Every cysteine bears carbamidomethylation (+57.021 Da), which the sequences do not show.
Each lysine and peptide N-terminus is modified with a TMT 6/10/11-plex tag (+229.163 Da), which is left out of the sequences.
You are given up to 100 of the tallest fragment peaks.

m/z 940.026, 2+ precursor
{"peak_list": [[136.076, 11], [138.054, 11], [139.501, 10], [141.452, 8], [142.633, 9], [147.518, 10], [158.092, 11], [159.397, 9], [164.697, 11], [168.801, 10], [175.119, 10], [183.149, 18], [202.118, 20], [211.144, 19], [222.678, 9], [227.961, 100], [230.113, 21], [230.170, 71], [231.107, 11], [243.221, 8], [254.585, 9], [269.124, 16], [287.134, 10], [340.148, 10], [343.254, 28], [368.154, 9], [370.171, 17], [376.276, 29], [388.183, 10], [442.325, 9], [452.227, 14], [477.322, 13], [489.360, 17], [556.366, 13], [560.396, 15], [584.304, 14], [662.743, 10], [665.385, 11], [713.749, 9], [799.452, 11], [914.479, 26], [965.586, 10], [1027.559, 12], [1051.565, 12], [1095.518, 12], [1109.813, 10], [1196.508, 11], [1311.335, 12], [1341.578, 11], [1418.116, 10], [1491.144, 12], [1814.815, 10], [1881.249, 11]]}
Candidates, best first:
1. IVNQDDLYEALK | 0.90
PTMs: only the fixed ones; Cleavages seen: 9 of 11; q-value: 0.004; Order not shown by the fragments: Q4-D5, Y8-E9
Peak assignments:
mz,ion
136.08,imm. Y
230.17,intact tag
343.25,b1
376.28,y1
442.33,b2
489.36,y2
556.37,b3
560.40,y3
799.45,b5
914.48,b6
965.59,y6
1027.56,b7

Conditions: The sample material stems from Drosophila melanogaster. Digestion: trypsin. MS2 spectra: HCD, acquired on Orbitrap Fusion.